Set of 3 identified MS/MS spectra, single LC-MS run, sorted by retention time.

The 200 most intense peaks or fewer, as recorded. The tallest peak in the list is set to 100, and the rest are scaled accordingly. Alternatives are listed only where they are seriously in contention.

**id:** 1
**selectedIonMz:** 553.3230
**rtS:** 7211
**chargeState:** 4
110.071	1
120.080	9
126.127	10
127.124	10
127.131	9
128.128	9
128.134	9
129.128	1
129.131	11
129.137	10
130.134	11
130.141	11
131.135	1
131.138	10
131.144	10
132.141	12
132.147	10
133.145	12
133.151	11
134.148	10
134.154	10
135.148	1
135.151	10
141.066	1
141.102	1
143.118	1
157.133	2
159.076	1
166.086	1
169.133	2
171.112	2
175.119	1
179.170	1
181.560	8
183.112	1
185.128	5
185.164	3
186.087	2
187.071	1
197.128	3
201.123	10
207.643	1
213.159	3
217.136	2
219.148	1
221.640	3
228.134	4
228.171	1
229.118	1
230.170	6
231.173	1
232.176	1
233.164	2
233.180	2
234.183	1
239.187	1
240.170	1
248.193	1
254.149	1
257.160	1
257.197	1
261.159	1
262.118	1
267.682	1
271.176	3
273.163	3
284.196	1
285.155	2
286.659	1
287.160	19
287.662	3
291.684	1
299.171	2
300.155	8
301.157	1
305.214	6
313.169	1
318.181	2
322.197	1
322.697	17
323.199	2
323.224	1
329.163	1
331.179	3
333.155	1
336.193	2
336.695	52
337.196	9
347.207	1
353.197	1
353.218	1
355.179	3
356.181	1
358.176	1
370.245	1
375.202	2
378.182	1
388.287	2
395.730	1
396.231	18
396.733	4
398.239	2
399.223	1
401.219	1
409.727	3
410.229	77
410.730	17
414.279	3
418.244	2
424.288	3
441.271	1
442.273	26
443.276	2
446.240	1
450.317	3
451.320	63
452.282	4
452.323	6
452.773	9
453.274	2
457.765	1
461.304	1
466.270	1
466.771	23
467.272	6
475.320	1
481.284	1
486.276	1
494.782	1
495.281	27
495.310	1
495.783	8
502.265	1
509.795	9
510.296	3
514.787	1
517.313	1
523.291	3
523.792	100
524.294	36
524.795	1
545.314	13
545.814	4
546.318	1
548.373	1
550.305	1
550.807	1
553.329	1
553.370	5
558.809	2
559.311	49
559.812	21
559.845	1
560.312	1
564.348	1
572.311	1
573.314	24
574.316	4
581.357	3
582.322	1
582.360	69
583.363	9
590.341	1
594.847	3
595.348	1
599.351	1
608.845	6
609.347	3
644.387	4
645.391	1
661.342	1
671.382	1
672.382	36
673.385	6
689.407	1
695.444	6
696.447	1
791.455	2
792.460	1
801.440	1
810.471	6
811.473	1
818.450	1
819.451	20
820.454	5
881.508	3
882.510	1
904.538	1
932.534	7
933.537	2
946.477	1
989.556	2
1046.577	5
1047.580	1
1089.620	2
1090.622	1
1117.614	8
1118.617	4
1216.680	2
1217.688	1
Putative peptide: [+304.2071]-HMVFLGGAVLADIMK[+304.2071] (0.99)
Modified residues: a TMTpro tag on the N-terminus and a TMTpro tag on K15
Bond coverage: 14 of 14
Annotation:
- 451.320: y1
- 582.360: y2
- 291.684: y2²⁺
- 695.444: y3
- 810.471: y4
- 881.508: y5
- 442.273: b1
- 221.640: b1²⁺
- 573.314: b2
- 287.160: b2²⁺
- 672.382: b3
- 336.695: b3²⁺
- 819.451: b4
- 410.229: b4²⁺
- 932.534: b5
- 466.771: b5²⁺
- 989.556: b6
- 495.281: b6²⁺
- 1046.577: b7
- 523.792: b7²⁺
- 1117.614: b8
- 559.311: b8²⁺
- 1216.680: b9
- 608.845: b9²⁺
- 564.348: y2-H2O
- 792.460: y4-H2O
- 801.440: b4-H2O
- 401.219: b4-H2O²⁺
- 457.765: b5-H2O²⁺
- 486.276: b6-H2O²⁺
- 514.787: b7-H2O²⁺
- 550.305: b8-H2O²⁺
- 414.279: a1
- 545.314: a2
- 644.387: a3
- 791.455: a4
- 904.538: a5
- 1089.620: a8
- 143.118: int LG-CO
- 157.133: int LA-CO
- 159.076: int AD-CO
- 171.112: int LG
- 185.128: int LA
- 185.164: int VL-CO
- 186.087: int GGA
- 187.071: int AD
- 201.123: int DI-CO
- 213.159: int VL
- 228.134: int LGG
- 229.118: int DI
- 233.164: int FL-CO
- 261.159: int FL
- 284.196: int AVL
- 285.155: int GGAV
- 299.171: int LGGA
- 300.155: int LAD
- 318.181: int FLG
- 375.202: int FLGG
- 378.182: int MVF
- 399.223: int VLAD
- 110.071: immonium H
- 120.080: immonium F
- 305.214: whole tag
- 126.127: tag reporter
- 127.124: tag reporter
- 127.131: tag reporter
- 128.128: tag reporter
- 128.134: tag reporter
- 129.128: tag reporter
- 129.131: tag reporter
- 129.137: tag reporter
- 130.134: tag reporter
- 130.141: tag reporter
- 131.135: tag reporter
- 131.138: tag reporter
- 131.144: tag reporter
- 132.141: tag reporter
- 132.147: tag reporter
- 133.145: tag reporter
- 133.151: tag reporter
- 134.148: tag reporter
- 134.154: tag reporter
- 135.148: tag reporter
- 135.151: tag reporter
- 287.662: b2²⁺+i
- 301.157: int LAD+i
- 337.196: b3²⁺+i
- 410.730: b4²⁺+i
- 443.276: b1+i
- 452.323: y1+i
- 467.272: b5²⁺+i
- 495.783: b6²⁺+i
- 524.294: b7²⁺+i
- 524.795: b7²⁺+2i
- 546.318: a2+i
- 550.807: b8-H2O²⁺+i
- 559.812: b8²⁺+i
- 560.312: b8²⁺+2i
- 574.316: b2+i
- 583.363: y2+i
- 609.347: b9²⁺+i
- 645.391: a3+i
- 673.385: b3+i
- 696.447: y3+i
- 811.473: y4+i
- 820.454: b4+i
- 882.510: y5+i
- 933.537: b5+i
- 1047.580: b7+i
- 1090.622: a8+i
- 1118.617: b8+i
- 1217.688: b9+i

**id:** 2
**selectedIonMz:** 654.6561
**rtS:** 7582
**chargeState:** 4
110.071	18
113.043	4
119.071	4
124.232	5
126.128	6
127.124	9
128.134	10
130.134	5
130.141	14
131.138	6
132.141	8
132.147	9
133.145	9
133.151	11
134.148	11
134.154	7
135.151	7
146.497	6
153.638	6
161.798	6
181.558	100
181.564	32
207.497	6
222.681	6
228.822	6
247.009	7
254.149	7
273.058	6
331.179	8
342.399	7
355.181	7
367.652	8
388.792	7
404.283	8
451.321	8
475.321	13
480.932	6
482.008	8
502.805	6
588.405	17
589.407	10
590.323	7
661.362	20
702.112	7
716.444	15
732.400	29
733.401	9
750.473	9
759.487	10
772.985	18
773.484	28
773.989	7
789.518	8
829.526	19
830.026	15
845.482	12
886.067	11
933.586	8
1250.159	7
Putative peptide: [+304.2071]-VALHALTRPPALLLLAAASSGLR (0.90)
Modified residues: a TMTpro tag on the N-terminus
Bond coverage: 10 of 22
Annotation:
- 590.323: y6
- 661.362: y7
- 732.400: y8
- 845.482: y9
- 404.283: b1
- 475.321: b2
- 588.405: b3
- 716.444: b11²⁺
- 772.985: b12²⁺
- 829.526: b13²⁺
- 886.067: b14²⁺
- 110.071: immonium H
- 126.128: tag reporter
- 127.124: tag reporter
- 128.134: tag reporter
- 130.134: tag reporter
- 130.141: tag reporter
- 131.138: tag reporter
- 132.141: tag reporter
- 132.147: tag reporter
- 133.145: tag reporter
- 133.151: tag reporter
- 134.148: tag reporter
- 134.154: tag reporter
- 135.151: tag reporter
- 589.407: b3+i
- 733.401: y8+i
- 773.484: b12²⁺+i
- 773.989: b12²⁺+2i
- 830.026: b13²⁺+i

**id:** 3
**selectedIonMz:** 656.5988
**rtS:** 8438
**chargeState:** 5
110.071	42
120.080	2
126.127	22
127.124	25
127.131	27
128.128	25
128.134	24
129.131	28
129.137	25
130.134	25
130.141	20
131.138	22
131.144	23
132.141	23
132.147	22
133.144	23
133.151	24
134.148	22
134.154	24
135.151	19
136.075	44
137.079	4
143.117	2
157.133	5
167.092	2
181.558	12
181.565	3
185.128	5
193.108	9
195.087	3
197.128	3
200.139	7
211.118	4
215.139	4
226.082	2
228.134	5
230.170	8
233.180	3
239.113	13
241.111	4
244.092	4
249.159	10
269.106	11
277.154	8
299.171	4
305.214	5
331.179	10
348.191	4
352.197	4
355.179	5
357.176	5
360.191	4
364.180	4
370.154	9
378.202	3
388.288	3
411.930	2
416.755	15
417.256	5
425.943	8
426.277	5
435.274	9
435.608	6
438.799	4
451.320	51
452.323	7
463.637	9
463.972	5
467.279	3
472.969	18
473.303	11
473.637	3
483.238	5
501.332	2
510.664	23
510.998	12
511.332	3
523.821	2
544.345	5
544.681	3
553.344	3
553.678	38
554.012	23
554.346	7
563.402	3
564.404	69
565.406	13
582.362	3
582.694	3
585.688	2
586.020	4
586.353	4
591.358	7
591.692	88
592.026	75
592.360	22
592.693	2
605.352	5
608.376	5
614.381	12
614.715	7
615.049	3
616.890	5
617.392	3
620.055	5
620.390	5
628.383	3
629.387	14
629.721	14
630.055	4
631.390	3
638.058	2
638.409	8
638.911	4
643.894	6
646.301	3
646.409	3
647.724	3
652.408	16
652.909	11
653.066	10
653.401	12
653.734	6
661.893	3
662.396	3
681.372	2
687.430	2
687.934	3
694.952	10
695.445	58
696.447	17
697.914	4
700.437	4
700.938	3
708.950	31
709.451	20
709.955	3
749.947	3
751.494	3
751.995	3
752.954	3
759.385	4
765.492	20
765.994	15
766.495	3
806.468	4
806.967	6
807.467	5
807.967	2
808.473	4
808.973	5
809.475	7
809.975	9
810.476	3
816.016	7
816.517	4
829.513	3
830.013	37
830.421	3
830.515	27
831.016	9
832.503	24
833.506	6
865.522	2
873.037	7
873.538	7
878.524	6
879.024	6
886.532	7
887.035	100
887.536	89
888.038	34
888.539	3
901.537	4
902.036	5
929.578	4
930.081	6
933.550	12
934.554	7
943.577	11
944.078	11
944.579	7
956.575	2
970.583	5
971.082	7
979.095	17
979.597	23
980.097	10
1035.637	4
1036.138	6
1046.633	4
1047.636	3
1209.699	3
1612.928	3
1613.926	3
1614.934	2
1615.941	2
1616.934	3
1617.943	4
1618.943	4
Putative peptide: [+304.2071]-K[+304.2071]RPNQALLENIALYLTHMLK[+304.2071] (0.99)
Modified residues: a TMTpro tag on the N-terminus, a TMTpro tag on K1 and a TMTpro tag on K20
Bond coverage: 15 of 19
Annotation:
- 451.320: y1
- 564.404: y2
- 695.445: y3
- 832.503: y4
- 416.755: y4²⁺
- 933.550: y5
- 467.279: y5²⁺
- 1046.633: y6
- 523.821: y6²⁺
- 1209.699: y7
- 605.352: y7²⁺
- 661.893: y8²⁺
- 616.890: b5²⁺
- 652.408: b6²⁺
- 435.274: b6³⁺
- 708.950: b7²⁺
- 472.969: b7³⁺
- 765.492: b8²⁺
- 510.664: b8³⁺
- 830.013: b9²⁺
- 553.678: b9³⁺
- 887.035: b10²⁺
- 591.692: b10³⁺
- 943.577: b11²⁺
- 629.387: b11³⁺
- 979.095: b12²⁺
- 653.066: b12³⁺
- 1035.637: b13²⁺
- 438.799: b2-NH3²⁺
- 544.345: b4-NH3²⁺
- 608.376: b5-NH3²⁺
- 643.894: b6-NH3²⁺
- 700.437: b7-NH3²⁺
- 878.524: b10-NH3²⁺
- 970.583: b12-NH3²⁺
- 157.133: int AL-CO
- 185.128: int AL
- 197.128: int LT-H2O
- 200.139: int NI-CO
- 211.118: int TH-CO
- 215.139: int LT
- 226.082: int EN-H2O
- 228.134: int NI
- 239.113: int TH
- 241.111: int HM-CO
- 244.092: int EN
- 249.159: int LY-CO
- 269.106: int HM
- 277.154: int LY
- 299.171: int NIA
- 348.191: int ALY
- 352.197: int LTH
- 357.176: int LEN
- 360.191: int YLT-H2O
- 370.154: int THM
- 378.202: int YLT
- 483.238: int LTHM
- 110.071: immonium H
- 136.075: immonium Y
- 305.214: whole tag
- 126.127: tag reporter
- 127.124: tag reporter
- 127.131: tag reporter
- 128.128: tag reporter
- 128.134: tag reporter
- 129.131: tag reporter
- 129.137: tag reporter
- 130.134: tag reporter
- 130.141: tag reporter
- 131.138: tag reporter
- 131.144: tag reporter
- 132.141: tag reporter
- 132.147: tag reporter
- 133.144: tag reporter
- 133.151: tag reporter
- 134.148: tag reporter
- 134.154: tag reporter
- 135.151: tag reporter
- 137.079: immonium Y+i
- 417.256: y4²⁺+i
- 435.608: b6³⁺+i
- 452.323: y1+i
- 473.303: b7³⁺+i
- 473.637: b7³⁺+2i
- 510.998: b8³⁺+i
- 511.332: b8³⁺+2i
- 554.012: b9³⁺+i
- 554.346: b9³⁺+2i
- 565.406: y2+i
- 592.026: b10³⁺+i
- 592.360: b10³⁺+2i
- 592.693: b10³⁺+3i
- 617.392: b5²⁺+i
- 629.721: b11³⁺+i
- 630.055: b11³⁺+2i
- 652.909: b6²⁺+i
- 653.401: b12³⁺+i
- 653.734: b12³⁺+2i
- 662.396: y8²⁺+i
- 696.447: y3+i
- 700.938: b7-NH3²⁺+i
- 709.451: b7²⁺+i
- 709.955: b7²⁺+2i
- 765.994: b8²⁺+i
- 766.495: b8²⁺+2i
- 830.515: b9²⁺+i
- 831.016: b9²⁺+2i
- 833.506: y4+i
- 879.024: b10-NH3²⁺+i
- 887.536: b10²⁺+i
- 888.038: b10²⁺+2i
- 888.539: b10²⁺+3i
- 934.554: y5+i
- 944.078: b11²⁺+i
- 944.579: b11²⁺+2i
- 971.082: b12-NH3²⁺+i
- 979.597: b12²⁺+i
- 980.097: b12²⁺+2i
- 1036.138: b13²⁺+i
- 1047.636: y6+i

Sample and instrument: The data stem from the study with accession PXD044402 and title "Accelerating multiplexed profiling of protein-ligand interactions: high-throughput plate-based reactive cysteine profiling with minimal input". Species: Homo sapiens. The study develops a plate-based, low-input, 18-plex TMT reactive cysteine profiling platform and uses it to screen electrophile libraries and covalent drugs for cysteine engagement in native human cell proteomes. Compound-treated lysates are labelled with a desthiobiotin iodoacetamide probe, multiplexed with TMT, enriched on streptavidin and analysed by LC-MS/MS. HEK293T lysate (10–20 µg) treated with compounds (50 µM, 1 h), DBIA probe labelling, SP3 one-pot digestion (Lys-C/trypsin), TMT 18-plex labelling, streptavidin enrichment of probe-labelled cysteine peptides, fractionation, Orbitrap Eclipse LC-MS/MS. The sample: strain: HEK293T; material: cell lysate; extract: DBIA-labelled cysteine peptides, streptavidin enrichment. Peptides were generated by digestion with trypsin. Instrument = Orbitrap Eclipse; fragmentation = HCD.